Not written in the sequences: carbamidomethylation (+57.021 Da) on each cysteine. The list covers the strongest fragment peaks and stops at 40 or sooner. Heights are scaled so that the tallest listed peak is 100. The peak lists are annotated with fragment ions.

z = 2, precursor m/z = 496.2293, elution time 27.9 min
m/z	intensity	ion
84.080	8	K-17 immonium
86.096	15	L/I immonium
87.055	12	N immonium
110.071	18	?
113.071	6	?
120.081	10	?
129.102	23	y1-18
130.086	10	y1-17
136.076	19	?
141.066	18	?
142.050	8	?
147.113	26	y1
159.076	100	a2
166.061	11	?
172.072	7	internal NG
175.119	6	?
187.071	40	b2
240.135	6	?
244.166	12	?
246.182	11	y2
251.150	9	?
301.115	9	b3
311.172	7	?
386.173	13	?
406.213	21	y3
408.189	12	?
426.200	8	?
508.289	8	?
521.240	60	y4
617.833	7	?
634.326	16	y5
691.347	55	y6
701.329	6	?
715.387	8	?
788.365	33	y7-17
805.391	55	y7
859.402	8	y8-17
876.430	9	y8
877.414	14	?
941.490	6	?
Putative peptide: DANGLDCVK
Estimated probability: 0.99
Mods: only the fixed ones
Mass error: +0.0 ppm
Share of listed intensity explained: 71%
Bonds covered: 8 of 8
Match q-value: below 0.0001

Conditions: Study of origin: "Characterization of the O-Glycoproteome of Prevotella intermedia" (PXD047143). This sample is of Prevotella intermedia ATCC 25611 = DSM 20706 origin. Recorded for this sample: strain: ATCC 25611. Proteolysis was carried out with trypsin. Acquisition instrument: Orbitrap Fusion Lumos.